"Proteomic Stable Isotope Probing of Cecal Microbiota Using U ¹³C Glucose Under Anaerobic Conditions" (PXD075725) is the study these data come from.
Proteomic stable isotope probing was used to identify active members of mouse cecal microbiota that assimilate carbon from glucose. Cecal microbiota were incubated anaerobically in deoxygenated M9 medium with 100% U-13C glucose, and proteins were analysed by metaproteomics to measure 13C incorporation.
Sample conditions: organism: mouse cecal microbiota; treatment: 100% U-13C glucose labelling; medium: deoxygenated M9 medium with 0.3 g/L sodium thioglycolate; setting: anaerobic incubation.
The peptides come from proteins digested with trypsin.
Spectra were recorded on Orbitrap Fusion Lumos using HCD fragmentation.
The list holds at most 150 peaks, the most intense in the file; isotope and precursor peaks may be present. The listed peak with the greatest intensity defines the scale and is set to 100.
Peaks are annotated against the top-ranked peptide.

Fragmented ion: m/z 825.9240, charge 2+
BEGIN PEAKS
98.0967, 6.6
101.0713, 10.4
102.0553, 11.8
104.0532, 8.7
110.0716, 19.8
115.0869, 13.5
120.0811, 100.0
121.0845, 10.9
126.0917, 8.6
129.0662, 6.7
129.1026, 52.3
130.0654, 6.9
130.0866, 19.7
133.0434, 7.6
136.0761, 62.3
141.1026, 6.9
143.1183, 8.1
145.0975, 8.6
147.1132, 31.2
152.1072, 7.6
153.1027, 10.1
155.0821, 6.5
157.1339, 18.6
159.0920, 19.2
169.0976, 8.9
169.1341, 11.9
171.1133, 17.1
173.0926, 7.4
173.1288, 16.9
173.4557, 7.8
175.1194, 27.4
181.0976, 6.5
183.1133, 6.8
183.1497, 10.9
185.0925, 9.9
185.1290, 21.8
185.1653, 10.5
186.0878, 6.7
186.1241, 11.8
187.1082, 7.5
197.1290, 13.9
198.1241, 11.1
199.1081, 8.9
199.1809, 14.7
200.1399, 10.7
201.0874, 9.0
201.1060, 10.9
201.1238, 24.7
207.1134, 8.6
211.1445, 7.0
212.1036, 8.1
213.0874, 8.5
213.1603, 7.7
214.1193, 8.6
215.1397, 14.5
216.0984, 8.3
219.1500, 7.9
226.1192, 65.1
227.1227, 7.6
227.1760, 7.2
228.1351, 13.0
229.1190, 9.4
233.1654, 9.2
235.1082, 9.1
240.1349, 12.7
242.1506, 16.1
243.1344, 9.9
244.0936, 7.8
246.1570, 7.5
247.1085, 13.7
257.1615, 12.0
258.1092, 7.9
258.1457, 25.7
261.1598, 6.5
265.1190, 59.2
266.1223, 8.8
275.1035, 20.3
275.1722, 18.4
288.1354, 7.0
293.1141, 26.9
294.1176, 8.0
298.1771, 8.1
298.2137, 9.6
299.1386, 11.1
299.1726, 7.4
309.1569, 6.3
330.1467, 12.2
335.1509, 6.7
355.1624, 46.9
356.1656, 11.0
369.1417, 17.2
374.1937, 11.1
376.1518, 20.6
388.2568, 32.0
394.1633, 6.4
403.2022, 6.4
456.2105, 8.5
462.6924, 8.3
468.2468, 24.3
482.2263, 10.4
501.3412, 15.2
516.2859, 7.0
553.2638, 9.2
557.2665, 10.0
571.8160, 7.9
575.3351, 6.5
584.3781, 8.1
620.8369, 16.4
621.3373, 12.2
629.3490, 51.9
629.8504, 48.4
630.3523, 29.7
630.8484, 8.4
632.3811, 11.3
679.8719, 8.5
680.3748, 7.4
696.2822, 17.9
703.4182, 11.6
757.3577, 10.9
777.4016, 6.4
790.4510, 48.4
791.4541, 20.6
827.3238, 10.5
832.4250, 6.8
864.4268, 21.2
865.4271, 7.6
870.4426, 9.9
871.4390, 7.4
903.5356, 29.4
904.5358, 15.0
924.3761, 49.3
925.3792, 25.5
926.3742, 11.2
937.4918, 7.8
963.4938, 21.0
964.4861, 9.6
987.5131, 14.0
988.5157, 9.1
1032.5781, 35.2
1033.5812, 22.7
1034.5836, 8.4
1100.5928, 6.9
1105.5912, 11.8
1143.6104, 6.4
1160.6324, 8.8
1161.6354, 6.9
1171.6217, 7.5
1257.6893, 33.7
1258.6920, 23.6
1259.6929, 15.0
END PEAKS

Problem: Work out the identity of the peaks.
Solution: 147.11 = y(1) | 275.17 = y(2) | 388.26 = y(3) | 501.34 = y(4) | 632.38 = y(5) | 703.42 = y(6) | 790.45 = y(7) | 903.54 = y(8) | 1032.58 = y(9) | 1160.63 = y(10) | 1257.69 = y(11) | 629.35 = y(11)++ | 679.87 = y(12)++ | 293.11 = b(2) | 394.16 = b(3) | 129.10 = y(1)-H2O | 130.09 = y(1)-NH3 | 257.16 = y(2)-H2O | 258.15 = y(2)-NH3 | 1143.61 = y(10)-NH3 | 571.82 = y(10)-H2O++ | 620.84 = y(11)-NH3++ | 275.10 = b(2)-H2O | 376.15 = b(3)-H2O | 102.06 = a(1) | 265.12 = a(2) | 355.16 = int PQE | 403.20 = int ISAM | 456.21 = int TPQE | 468.25 = int PQEI | 101.07 = immonium Q | 104.05 = immonium M | 136.08 = immonium Y | 266.12 = a(2) 13C | 294.12 = b(2) 13C | 356.17 = int PQE 13C | 621.34 = y(11)-NH3++ 13C | 629.85 = y(11)++ 13C | 630.35 = y(11)++ 13C2 | 630.85 = y(11)++ 13C3 | 680.37 = y(12)++ 13C | 791.45 = y(7) 13C | 904.54 = y(8) 13C | 1033.58 = y(9) 13C | 1034.58 = y(9) 13C2 | 1161.64 = y(10) 13C | 1258.69 = y(11) 13C | 1259.69 = y(11) 13C2

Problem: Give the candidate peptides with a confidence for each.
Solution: EYTPQEISAMILQK
P(correct): 99%

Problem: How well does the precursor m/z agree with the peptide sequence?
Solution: Calc. m/z 825.9240, error 0.0 ppm.

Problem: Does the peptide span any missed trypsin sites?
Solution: Count: 0.